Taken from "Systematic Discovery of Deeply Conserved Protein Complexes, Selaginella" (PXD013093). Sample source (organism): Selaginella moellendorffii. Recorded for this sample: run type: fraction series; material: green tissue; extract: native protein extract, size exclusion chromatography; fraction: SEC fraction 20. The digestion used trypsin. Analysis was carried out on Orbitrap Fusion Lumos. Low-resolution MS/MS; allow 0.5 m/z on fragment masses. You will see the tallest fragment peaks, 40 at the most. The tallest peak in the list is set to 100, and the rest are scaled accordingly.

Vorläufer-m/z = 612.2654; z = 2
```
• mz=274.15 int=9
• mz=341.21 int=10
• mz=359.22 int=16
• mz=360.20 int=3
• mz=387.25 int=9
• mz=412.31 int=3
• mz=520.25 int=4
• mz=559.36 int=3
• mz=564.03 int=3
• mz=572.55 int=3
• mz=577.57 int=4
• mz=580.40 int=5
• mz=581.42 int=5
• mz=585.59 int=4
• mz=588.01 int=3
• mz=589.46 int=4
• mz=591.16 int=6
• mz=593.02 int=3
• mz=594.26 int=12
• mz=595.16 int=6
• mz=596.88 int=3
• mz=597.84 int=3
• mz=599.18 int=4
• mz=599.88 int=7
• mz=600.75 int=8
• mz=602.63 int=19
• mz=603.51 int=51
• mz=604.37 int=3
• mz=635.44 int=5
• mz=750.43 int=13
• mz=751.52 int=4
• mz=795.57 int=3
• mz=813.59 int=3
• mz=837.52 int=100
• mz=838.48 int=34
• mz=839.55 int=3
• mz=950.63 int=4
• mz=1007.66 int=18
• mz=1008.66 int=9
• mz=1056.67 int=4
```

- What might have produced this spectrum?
  TDGISDDDMVR
Posterior probability: 99%

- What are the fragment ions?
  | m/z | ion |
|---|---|
| 837.52 | y7 |
| 603.51 | prec-H2O++ |
| 838.48 | y7 13C |
| 1007.66 | y9 |
| 359.22 | a4 |
| 750.43 | y6 |
| 274.15 | b3 or y2 |
| 1008.66 | y9 13C |
| 387.25 | b4 |
| 635.44 | y5 |
| 589.46 | b6 |
| 751.52 | y6 13C |
| 520.25 | y4 |

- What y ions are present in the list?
  y4, y5, y6, y7 and y9.

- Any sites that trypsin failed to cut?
  No missed cleavages.